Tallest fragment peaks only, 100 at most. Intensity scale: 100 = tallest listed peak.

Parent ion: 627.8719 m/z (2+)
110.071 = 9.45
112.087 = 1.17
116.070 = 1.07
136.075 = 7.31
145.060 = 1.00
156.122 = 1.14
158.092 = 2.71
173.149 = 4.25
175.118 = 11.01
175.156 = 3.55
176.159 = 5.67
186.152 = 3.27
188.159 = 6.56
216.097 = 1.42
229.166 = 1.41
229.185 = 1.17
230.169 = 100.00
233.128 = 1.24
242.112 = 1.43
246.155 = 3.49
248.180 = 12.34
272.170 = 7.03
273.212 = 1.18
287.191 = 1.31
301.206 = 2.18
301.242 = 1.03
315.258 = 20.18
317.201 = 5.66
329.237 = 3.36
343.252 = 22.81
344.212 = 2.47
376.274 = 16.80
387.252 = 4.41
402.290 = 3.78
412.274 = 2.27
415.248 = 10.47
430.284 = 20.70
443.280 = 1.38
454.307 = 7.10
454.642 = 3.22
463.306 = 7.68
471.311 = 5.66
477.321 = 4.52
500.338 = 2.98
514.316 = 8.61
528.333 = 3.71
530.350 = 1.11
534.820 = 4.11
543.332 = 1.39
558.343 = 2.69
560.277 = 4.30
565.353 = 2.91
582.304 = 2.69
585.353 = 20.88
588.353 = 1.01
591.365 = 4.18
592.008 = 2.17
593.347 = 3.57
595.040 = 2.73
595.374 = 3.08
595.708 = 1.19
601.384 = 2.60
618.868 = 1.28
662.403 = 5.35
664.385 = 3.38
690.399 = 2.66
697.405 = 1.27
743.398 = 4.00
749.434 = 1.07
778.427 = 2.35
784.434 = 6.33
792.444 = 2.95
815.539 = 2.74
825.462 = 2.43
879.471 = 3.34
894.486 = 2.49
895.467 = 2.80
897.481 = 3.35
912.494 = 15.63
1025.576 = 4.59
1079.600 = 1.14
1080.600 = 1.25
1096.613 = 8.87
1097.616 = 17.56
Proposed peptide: [TMT6plex]-ISYANTK[TMT6plex]
Assignment confidence: firm, 99%
Not ruled out: none
Mods: a TMT 6/10/11-plex tag on the N-terminus and a TMT 6/10/11-plex tag on K7
Theoretical neutral mass: 1253.7385 Da
Mass error: -7.4 ppm
Bonds covered: 6 of 6
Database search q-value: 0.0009
Protein match: Large ribosomal subunit protein uL4m (Mrpl4, Q9DCU6)
Protein positions: 109-115
Precursor neutral mass: 1253.729 Da
Peak assignments:
m/z 230.169: cleaved tag
m/z 343.252: b_1
m/z 430.284: b_2
m/z 315.258: a_1
m/z 376.274: y_1
m/z 912.494: y_6
m/z 136.075: Y immonium
m/z 662.403: y_4
m/z 477.321: y_2
m/z 591.365: y_3
m/z 402.290: a_2
m/z 593.347: b_3
m/z 664.385: b_4
m/z 879.471: b_6
m/z 565.353: a_3
m/z 895.467: y_6-NH3
m/z 894.486: y_6-H2O
m/z 825.462: y_5
m/z 778.427: b_5
m/z 412.274: b_2-H2O
m/z 618.868: parent-H2O^2+

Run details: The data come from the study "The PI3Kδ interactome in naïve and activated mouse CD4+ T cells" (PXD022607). Origin (species): Mus musculus. Sample conditions: material: CD4+ T cell blasts; extract: streptavidin affinity purification; mixed: p110δ-AviTag vs control pull-down, unstimulated vs TCR-stimulated. Digestion protease: trypsin. Spectra from Q Exactive Plus, fragmentation method HCD.